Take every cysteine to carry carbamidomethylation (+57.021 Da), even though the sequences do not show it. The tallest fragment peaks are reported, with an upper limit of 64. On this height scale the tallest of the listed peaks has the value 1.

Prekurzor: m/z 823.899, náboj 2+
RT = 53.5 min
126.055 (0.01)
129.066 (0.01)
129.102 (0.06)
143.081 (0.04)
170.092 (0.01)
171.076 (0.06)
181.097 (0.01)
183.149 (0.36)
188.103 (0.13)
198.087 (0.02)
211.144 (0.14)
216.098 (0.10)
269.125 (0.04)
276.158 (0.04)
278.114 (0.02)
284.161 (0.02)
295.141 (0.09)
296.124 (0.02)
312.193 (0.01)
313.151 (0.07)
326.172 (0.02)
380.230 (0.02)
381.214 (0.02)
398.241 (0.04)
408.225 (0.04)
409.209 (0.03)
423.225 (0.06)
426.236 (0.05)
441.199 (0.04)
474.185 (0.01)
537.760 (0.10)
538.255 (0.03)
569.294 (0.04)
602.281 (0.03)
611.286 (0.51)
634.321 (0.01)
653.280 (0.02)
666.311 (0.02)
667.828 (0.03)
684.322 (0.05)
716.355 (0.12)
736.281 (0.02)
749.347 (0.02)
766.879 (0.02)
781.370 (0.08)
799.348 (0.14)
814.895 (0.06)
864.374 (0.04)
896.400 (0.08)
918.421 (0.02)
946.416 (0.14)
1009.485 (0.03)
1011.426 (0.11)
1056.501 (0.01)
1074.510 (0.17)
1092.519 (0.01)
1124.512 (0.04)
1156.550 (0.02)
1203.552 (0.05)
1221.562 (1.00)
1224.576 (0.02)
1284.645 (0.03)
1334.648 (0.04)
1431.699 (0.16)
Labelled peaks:
276.158  y2 +KE
423.225  y3 +F
538.255  y4 +D
653.280  y5 +D
781.370  y6 +K
896.400  y7 +D
1011.426  y8 +D
1124.512  y9 +I
1221.562  y10 +P
611.286  y10++
1334.648  y11 +I
667.828  y11++
1431.699  y12 +P
716.355  y12++
766.879  y13++ +T
216.098  b2 +NT
313.151  b3 +P
426.236  b4 +I
1224.576  b11
1203.552  y10-H2O
602.281  y10-H2O++
198.087  b2-H2O
295.141  b3-H2O
296.124  b3-NH3
408.225  b4-H2O
409.209  b4-NH3
1092.519  b10-NH3
188.103  a2
398.241  a4
814.895  p-H2O++
183.149  int PI-CO
211.144  int PI
312.193  int TPI
326.172  int PID
441.199  int PIDD
474.185  int DDKD
569.294  int PIDDK
684.322  int PIDDKD
Sequences that fit:
  NTPIPIDDKDDFKE, 99%
Mods: none
Elemental formula: C72H111N17O27
Theoretical neutral mass: 1645.7835 Da
From protein: Sodium/pyruvate cotransporter bass2 (KIW84_041444, A0A9D5ALA9)
Location: 403-416

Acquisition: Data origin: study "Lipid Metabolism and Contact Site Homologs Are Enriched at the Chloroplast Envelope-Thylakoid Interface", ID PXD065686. Taxon: Lathyrus oleraceus. Sample details: material: chloroplast membrane fraction; extract: sucrose gradient membrane fraction, in-gel tryptic digest. The sample was digested using trypsin. Recorded on Orbitrap Eclipse.